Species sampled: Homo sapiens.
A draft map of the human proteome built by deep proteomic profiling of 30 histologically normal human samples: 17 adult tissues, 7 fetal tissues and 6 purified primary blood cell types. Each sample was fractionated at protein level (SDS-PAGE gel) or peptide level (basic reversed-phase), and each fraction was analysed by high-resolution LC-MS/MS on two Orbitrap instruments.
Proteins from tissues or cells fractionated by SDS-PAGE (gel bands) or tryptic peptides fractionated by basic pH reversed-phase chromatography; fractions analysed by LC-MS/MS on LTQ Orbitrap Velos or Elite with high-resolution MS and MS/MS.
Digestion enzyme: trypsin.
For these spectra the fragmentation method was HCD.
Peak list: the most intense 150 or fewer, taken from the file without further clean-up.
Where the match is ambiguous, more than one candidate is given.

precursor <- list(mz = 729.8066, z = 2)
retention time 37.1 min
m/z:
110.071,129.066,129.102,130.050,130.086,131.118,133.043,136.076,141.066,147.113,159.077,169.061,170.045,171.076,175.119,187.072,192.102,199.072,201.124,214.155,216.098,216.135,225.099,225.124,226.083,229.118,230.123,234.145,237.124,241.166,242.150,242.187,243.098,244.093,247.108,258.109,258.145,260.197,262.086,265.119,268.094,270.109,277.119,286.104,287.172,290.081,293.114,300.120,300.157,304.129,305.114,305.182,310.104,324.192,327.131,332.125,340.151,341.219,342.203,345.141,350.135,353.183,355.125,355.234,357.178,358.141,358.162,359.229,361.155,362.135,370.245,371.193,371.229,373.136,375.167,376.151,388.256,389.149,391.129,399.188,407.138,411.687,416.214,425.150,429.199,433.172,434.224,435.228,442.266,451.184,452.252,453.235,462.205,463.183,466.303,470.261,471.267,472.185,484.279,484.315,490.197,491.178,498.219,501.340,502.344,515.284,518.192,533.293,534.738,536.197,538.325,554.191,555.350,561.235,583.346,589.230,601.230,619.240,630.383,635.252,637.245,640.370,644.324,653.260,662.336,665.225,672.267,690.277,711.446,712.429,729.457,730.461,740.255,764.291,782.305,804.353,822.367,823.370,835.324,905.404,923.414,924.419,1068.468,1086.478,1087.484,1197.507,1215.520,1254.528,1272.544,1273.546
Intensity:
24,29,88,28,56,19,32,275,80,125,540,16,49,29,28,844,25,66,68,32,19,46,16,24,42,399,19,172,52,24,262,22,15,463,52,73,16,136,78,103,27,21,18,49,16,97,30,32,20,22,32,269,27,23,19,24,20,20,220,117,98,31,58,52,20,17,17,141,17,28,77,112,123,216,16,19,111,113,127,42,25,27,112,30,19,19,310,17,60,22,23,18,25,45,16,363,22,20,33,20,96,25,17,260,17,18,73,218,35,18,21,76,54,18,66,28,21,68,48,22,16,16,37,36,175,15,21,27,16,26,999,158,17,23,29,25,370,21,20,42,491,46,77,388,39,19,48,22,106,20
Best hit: DAGEYTC(+57.02)EVEASK
P(correct): 99%
Also possible: none close
Modifications: carbamidomethylation on C7; Elemental formula: C59H91N15O26S; Mass error: +0.4 ppm; Cleavages seen: 11 of 12; From protein: Obscurin (OBSCN, Q5VST9); Residues: 2892-2904; Precursor neutral mass: 1457.599 Da; Residues the ladder does not order: D1-A2
Annotation: 147.113 [y1 +K], 234.145 [y2 +S], 305.182 [y3 +A], 434.224 [y4 +E], 533.293 [y5 +V], 662.336 [y6 +E], 822.367 [y7 +C(+57.02)], 411.687 [y7^2], 923.414 [y8 +T], 1086.478 [y9 +Y], 1215.520 [y10 +E], 1272.544 [y11 +G], 187.072 [b2 +DA], 244.093 [b3 +G], 373.136 [b4 +E], 536.197 [b5 +Y], 637.245 [b6 +T], 129.102 [y1-H2O], 130.086 [y1-NH3], 216.135 [y2-H2O], 287.172 [y3-H2O], 416.214 [y4-H2O], 515.284 [y5-H2O], 644.324 [y6-H2O], 804.353 [y7-H2O], 905.404 [y8-H2O], 1068.468 [y9-H2O], 534.738 [y9-H2O^2], 1197.507 [y10-H2O], 1254.528 [y11-H2O], 169.061 [b2-H2O], 226.083 [b3-H2O], 355.125 [b4-H2O], 518.192 [b5-H2O], 619.240 [b6-H2O], 159.077 [a2], 216.098 [a3], 345.141 [a4], 129.066 [int(AG)], 201.124 [int(EV-CO)], 229.118 [int(EV)], 237.124 [int(YT-CO)], 247.108 [int(YT-H2O)], 258.109 [int(AGE)], 262.086 [int(TC(+57.02))], 265.119 [int(YT)], 290.081 [int(C(+57.02)E)], 293.114 [int(EY)], 300.157 [int(VEA)], 332.125 [int(GEY-H2O)], 340.151 [int(EVE-H2O)], 350.135 [int(GEY)], 358.162 [int(EVE)], 389.149 [int(C(+57.02)EV)], 391.129 [int(TC(+57.02)E)], 407.138 [int(YTC(+57.02)-H2O)], 425.150 [int(YTC(+57.02))], 429.199 [int(EVEA)], 451.184 [int(GEYT)], 490.197 [int(TC(+57.02)EV)], 554.191 [int(EYTC(+57.02))], 133.043 [Imm-C(cam)], 136.076 [Imm-Y], 230.123 [int(EV) 13C], 435.228 [y4 13C], 823.370 [y7 13C], 924.419 [y8 13C], 1087.484 [y9 13C], 1273.546 [y11 13C]